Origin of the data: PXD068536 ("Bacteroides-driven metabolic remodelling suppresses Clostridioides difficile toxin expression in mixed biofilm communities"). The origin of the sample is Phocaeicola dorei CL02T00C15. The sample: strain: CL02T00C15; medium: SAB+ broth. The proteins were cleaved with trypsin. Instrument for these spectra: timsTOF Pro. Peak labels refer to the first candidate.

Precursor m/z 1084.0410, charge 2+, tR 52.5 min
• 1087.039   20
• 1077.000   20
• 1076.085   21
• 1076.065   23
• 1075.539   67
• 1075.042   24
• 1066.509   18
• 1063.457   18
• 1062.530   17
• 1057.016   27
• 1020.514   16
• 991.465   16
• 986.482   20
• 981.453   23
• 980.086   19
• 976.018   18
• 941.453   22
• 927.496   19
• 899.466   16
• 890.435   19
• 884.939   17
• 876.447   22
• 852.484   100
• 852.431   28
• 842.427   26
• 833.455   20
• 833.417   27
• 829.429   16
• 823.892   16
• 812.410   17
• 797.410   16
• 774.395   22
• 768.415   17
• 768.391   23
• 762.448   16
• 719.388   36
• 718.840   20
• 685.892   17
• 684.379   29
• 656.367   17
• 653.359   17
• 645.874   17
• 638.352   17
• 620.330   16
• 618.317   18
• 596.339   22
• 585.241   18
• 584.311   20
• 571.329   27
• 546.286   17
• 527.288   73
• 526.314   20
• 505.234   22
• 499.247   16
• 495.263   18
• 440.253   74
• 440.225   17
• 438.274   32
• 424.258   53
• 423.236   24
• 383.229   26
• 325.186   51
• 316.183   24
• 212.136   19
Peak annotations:
* 505.23 = y4
* 618.32 = y5
* 890.44 = y8
* 991.47 = y9
* 325.19 = b3
* 424.26 = b4
* 571.33 = b5
* 833.42 = b7
* 1075.54 = b9
* 1075.04 = parent-H2O++
Putative peptide: NPIVFFDLETTGTNINTDR
Match confidence: very high, 99%
Other possibilities: n/a
Theoretical neutral mass: 2166.0593 Da
Error: +3.8 ppm
Order not fixed by the main ion series: N1-I3, F6-D7, L8-E9, G12-N14, N16-R19